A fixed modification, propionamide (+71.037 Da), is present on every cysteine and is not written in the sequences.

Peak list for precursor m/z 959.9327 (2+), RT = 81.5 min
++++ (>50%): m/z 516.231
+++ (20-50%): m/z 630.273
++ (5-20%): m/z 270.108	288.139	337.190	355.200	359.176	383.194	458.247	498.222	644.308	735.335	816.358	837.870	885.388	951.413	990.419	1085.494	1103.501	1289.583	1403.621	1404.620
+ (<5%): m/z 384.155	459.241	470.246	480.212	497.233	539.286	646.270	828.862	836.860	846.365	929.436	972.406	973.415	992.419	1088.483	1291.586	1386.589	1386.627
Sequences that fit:
1. CIAVGESDGSIWNPDGID	99%
Error: +4.9 ppm
Explained intensity: 80%
Cleavages seen: 9 of 17
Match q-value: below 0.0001
Specificity: one end was not made by the enzyme
Peak annotations:
516.231  y5
630.273  y6
816.358  y7
929.436  y8
288.139  b2
359.176  b3
458.247  b4
644.308  b6
846.365  b8
990.419  b10
1103.501  b11
1289.583  b12
1403.621  b13
498.222  y5-H2O
885.388  b9-H2O
972.406  b10-H2O
1085.494  b11-H2O
1386.589  b13-NH3
951.413  parent-NH3^2+
270.108  int(PDG)
383.194  int(PDGI)
1404.620  b13 M+1

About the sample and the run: The sample analysed here came from Homo sapiens. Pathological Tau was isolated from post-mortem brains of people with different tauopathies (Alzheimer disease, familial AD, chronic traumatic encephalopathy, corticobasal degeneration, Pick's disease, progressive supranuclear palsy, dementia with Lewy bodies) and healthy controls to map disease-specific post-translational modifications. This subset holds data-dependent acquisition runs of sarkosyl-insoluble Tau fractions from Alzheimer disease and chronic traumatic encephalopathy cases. Conditions of this sample: material: cerebral cortex; clinical group: chronic traumatic encephalopathy; extract: sarkosyl-insoluble fraction. The protease here was trypsin. For these measurements the instrument was timsTOF Pro.